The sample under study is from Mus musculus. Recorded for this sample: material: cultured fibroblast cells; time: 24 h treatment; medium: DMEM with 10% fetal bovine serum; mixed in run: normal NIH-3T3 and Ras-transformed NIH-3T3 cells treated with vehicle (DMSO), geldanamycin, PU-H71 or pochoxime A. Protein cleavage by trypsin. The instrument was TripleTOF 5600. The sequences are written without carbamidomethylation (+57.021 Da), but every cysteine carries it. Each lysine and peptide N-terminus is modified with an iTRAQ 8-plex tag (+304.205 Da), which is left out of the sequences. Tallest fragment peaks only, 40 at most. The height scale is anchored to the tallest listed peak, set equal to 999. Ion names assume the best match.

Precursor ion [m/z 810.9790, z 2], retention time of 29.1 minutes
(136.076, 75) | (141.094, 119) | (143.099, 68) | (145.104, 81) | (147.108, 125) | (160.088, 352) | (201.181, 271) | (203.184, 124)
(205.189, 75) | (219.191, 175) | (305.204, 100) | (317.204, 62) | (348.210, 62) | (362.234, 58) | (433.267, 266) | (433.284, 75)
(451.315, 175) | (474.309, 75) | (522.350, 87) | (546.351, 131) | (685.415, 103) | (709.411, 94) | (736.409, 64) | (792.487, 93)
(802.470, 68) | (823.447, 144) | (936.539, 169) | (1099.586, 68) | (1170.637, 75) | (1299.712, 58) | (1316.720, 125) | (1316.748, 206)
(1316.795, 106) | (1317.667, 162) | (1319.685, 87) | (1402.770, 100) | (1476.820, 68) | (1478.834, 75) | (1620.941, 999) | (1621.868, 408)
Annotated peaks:
451.315,y1 +K
522.350,y2 +A
685.415,y3 +Y
433.267,b1 +Q
546.351,b2 +L
709.411,b3 +Y
823.447,b4 +N
936.539,b5 +I
1170.637,b7 +YA
1620.941,p
136.076,Imm-Y
Top candidate: QLYNIYAK
Estimated probability: 0.99
Formula: C62[13C]14H121N17[15N]2O19
Monoisotopic mass: 1619.9497 Da
Explained intensity: 40%
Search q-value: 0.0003
Species: Mus musculus
Precursor neutral mass: 1619.943 Da